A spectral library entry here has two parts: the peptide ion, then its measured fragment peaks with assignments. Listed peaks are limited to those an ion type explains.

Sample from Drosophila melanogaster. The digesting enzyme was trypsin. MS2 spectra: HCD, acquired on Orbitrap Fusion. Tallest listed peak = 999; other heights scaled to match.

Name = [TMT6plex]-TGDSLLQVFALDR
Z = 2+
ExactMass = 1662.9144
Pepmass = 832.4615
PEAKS
> 120.0805=223 "imm F"
> 158.0921=104 "y1-NH3"
> 175.1185=999 "y1"
> 230.1695=987 "cleaved tag"
> 242.1491=104 "LQ internal"
> 273.1183=135 "y2-NH3"
> 303.2220=140 "a1"
> 331.2168=195 "b1"
> 386.2023=93 "y3-NH3"
> 388.2379=79 "b2"
> 403.2284=78 "y3"
> 472.7662=74 "y8-NH3++"
> 474.2657=130 "y4"
> 503.2646=850 "b3"
> 590.2964=316 "b4"
> 621.3336=169 "y5"
> 675.3857=193 "a5"
> 703.3802=735 "b5"
> 720.4023=129 "y6"
> 816.4642=542 "b6"
> 823.4575=145 "prec-H2O++"
> 848.4588=135 "y7"
> 916.5258=84 "a7"
> 944.5222=715 "b7"
> 961.5452=188 "y8"
> 1043.5900=300 "b8"
> 1074.6290=135 "y9"
> 1161.6586=760 "y10"
> 1190.6570=133 "b9"
> 1261.6964=84 "b10"
> 1333.7063=254 "y12"
> 1489.8014=124 "b12"
Match confidence: almost certain, 99%

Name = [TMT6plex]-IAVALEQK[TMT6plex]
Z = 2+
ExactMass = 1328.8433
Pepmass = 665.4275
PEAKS
> 157.1332=11 "AL-CO internal"
> 171.1126=13 "AV internal"
> 185.1283=12 "AL internal"
> 230.1699=999 "cleaved tag"
> 242.1495=30 "AVA internal"
> 315.2589=353 "a1"
> 343.2537=471 "b1"
> 355.2335=13 "AVAL internal"
> 376.2752=266 "y1"
> 386.2960=70 "a2"
> 414.2908=564 "b2"
> 485.3644=83 "a3"
> 486.3233=23 "y2-H2O"
> 487.3072=50 "y2-NH3"
> 504.3339=331 "y2"
> 513.3593=440 "b3"
> 556.4014=24 "a4"
> 584.3965=416 "b4"
> 615.3660=40 "y3-H2O"
> 633.3766=265 "y3"
> 656.4233=36 "prec-H2O++"
> 669.4854=25 "a5"
> 697.4805=212 "b5"
> 746.4608=248 "y4"
> 798.5286=29 "a6"
> 817.4980=408 "y5"
> 826.5233=226 "b6"
> 916.5663=218 "y6"
> 926.5891=13 "a7"
> 954.5822=83 "b7"
> 987.6031=430 "y7"
Match confidence: almost certain, 99%

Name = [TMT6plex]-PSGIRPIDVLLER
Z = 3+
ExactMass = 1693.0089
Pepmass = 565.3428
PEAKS
> 158.0926=108 "y1-NH3"
> 175.1191=842 "y1"
> 215.1391=34 "LE-CO internal"
> 230.1703=398 "cleaved tag"
> 243.1340=55 "LE internal"
> 287.1350=98 "y2-NH3"
> 304.1616=61 "y2"
> 326.1711=159 "PID internal"
> 328.1868=36 "IDV internal"
> 370.7345=384 "b5++"
> 400.2193=92 "y3-NH3"
> 410.7479=69 "b6-NH3++"
> 414.2556=74 "b2"
> 417.2458=83 "y3"
> 425.2397=60 "PIDV internal"
> 471.2769=402 "b3"
> 477.7851=39 "y8++"
> 530.3306=156 "y4"
> 533.3169=999 "b8++"
> 538.3243=32 "PIDVL internal"
> 547.3223=56 "y9-NH3++"
> 556.3666=116 "a4"
> 559.3416=54 "prec-H2O+++"
> 582.8512=356 "b9++"
> 584.3609=203 "b4"
> 629.3991=706 "y5"
> 639.3937=497 "b10++"
> 640.8890=31 "y11++"
> 684.4053=65 "y12++"
> 695.9362=213 "b11++"
> 723.4368=342 "b5-NH3"
> 744.4269=327 "y6"
> 760.4604=175 "b12++"
> 857.5114=85 "y7"
> 954.5641=488 "y8"
> 1048.6035=43 "b8-NH3"
> 1093.6390=31 "y9-NH3"
Match confidence: almost certain, 99%